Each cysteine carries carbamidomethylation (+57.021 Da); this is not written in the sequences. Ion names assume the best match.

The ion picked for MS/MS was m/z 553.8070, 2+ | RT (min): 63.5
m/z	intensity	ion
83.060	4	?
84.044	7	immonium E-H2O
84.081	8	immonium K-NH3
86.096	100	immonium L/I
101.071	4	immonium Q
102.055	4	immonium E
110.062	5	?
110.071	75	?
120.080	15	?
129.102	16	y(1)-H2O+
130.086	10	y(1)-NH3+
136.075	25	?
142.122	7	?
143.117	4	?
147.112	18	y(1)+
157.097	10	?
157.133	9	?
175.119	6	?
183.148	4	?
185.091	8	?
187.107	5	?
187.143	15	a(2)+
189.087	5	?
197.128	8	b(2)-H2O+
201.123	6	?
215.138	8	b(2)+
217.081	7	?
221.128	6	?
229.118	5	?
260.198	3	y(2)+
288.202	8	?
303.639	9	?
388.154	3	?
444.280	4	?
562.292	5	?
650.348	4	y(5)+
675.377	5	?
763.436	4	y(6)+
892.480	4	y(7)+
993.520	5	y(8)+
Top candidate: ITELM[+31.9898]QVLK
ID confidence: 0.90
PTMs: dioxidation on M5
Chemical formula: C48H87N11O16S
Theoretical neutral mass: 1105.6053 Da
Precursor mass error: -5.3 ppm
Explained intensity: 48%
Cleavages seen: 6 of 8

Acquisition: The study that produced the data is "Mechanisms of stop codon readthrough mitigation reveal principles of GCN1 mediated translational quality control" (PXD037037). Species listed for the study: Caenorhabditis elegans and Homo sapiens. Digest: trypsin. MS instrument: Q Exactive HF | fragmentation: HCD.